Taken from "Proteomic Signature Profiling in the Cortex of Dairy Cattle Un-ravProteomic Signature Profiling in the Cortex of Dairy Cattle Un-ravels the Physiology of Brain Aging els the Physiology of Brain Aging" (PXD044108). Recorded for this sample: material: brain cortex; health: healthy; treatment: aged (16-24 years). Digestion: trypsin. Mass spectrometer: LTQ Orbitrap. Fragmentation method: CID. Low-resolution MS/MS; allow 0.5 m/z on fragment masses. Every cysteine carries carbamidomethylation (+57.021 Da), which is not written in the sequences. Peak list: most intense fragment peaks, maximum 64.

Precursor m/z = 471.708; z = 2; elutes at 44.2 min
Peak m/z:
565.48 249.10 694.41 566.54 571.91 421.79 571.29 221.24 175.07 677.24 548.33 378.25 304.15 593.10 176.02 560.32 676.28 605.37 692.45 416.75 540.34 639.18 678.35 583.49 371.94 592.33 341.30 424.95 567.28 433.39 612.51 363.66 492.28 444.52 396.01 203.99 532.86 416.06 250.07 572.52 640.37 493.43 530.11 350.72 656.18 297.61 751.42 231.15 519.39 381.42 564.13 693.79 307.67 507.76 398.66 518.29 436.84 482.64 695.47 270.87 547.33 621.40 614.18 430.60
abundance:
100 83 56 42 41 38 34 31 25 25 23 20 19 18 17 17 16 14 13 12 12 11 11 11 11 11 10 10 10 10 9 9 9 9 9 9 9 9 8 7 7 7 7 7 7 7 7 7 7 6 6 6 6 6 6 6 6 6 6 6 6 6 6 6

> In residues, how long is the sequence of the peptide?
Number of residues: 7.

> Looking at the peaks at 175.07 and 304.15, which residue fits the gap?
The gap is 129.08, which matches glutamate (E), residue mass 129.04.

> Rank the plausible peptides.
[-17.0265]-QHENFER [secure, 99%]

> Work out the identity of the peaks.
* 175.07 = y_1
* 304.15 = y_2
* 565.48 = y_4
* 694.41 = y_5
* 249.10 = b_2
* 378.25 = b_3
* 492.28 = b_4
* 639.18 = b_5
* 547.33 = y_4-H2O
* 676.28 = y_5-H2O
* 231.15 = b_2-H2O
* 221.24 = a_2
* 566.54 = y_4 isotope
* 695.47 = y_5 isotope

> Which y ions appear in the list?
y1, y2, y4 and y5.

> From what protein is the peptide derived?
Spectrin alpha chain, erythrocytic 1 (SPTA1, F1MMQ8), residues 1223 to 1229.

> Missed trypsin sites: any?
Missed cleavages: none.

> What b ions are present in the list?
b2, b3, b4 and b5.